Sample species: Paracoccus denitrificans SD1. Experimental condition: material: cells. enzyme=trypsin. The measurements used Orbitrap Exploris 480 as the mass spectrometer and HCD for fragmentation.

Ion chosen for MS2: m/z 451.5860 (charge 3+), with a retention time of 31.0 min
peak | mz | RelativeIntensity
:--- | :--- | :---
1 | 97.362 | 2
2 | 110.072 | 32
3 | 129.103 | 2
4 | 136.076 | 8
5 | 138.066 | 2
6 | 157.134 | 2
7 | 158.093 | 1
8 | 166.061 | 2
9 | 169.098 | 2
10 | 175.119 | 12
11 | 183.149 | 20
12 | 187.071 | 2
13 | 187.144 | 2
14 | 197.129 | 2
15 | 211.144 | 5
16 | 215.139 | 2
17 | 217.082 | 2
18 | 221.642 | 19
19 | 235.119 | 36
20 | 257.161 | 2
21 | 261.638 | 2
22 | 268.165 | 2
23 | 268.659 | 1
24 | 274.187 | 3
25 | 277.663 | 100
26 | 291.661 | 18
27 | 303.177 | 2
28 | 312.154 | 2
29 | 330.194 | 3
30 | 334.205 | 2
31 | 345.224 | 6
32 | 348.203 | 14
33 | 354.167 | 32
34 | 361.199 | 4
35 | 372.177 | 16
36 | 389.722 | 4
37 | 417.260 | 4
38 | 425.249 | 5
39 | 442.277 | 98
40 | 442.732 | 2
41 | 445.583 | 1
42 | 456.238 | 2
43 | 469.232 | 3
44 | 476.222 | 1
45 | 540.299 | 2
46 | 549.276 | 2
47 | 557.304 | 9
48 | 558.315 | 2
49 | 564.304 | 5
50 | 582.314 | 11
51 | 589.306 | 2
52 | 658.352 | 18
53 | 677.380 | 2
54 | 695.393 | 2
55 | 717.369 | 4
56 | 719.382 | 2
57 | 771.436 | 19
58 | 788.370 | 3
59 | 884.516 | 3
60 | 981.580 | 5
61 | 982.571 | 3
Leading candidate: HPHPILTDPAVR (near certain, 99%)
Chemical formula: C61H97N19O16; Theoretical neutral mass: 1351.7361 Da; Backbone bonds with an ion: 10 of 11; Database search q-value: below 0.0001; Measured neutral mass: 1351.736 Da
Annotation: 110.072 is immonium H; 158.093 is y1-NH3; 169.098 is int(PA); 175.119 is y1; 183.149 is int(PI-CO); 187.144 is int(LT-CO); 197.129 is int(LT-H2O); 211.144 is int(PI); 215.139 is int(LT); 217.082 is int(TD); 221.642 is y4 2+; 235.119 is b2; 257.161 is y2-NH3; 268.165 is int(PAV); 274.187 is y2; 291.661 is b5 2+; 345.224 is y3; 348.203 is b6 2+; 354.167 is b3-H2O; 372.177 is b3; 389.722 is b7-H2O 2+; 425.249 is y4-NH3; 442.277 is y4; 445.583 is p-H2O 3+; 456.238 is b8 2+; 469.232 is b4; 540.299 is int(PILTD); 557.304 is y5; 564.304 is b5-H2O; 582.314 is b5; 658.352 is y6; 695.393 is b6; 771.436 is y7; 884.516 is y8; 981.580 is y9